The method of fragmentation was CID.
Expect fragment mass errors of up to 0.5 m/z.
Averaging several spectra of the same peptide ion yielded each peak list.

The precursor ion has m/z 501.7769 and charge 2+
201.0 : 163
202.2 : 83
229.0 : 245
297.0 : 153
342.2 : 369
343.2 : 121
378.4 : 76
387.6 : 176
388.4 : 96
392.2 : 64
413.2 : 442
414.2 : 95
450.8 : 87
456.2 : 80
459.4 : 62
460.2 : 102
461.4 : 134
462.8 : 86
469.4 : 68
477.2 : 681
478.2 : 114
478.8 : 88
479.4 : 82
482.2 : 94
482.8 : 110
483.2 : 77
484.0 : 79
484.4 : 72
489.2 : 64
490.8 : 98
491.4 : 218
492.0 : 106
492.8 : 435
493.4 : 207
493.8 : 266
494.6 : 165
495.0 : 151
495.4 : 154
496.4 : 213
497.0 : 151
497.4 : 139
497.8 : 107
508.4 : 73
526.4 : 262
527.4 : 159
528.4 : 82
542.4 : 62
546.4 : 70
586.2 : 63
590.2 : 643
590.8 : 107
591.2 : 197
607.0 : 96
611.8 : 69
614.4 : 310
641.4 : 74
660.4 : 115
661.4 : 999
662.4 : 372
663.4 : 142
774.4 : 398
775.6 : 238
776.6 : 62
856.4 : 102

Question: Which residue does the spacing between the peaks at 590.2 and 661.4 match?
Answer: The separation is 71.2, consistent with alanine (A) at residue mass 71.0.

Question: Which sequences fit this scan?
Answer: DLLALDQSK (0.99)

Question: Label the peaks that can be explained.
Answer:
y6 661.4
y4 477.2
y5 590.2
b4 413.2
precursor-18(2+) 492.8
y7 774.4
y6 M+1 662.4
b3 342.2
b5 526.4
b2 229.0
y7 M+1 775.6
a2 201.0
y4 M+1 478.2
b8 856.4
y4-17 460.2
b4 M+1 414.2
b6 641.4
b5-18 508.4

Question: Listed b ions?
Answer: b2, b3, b4, b5, b6 and b8.

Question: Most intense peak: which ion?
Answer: What appears at m/z 661.4 is y6, namely the last 6 residues (ALDQSK), charge 1+.

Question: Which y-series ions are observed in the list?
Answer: y4, y5, y6 and y7.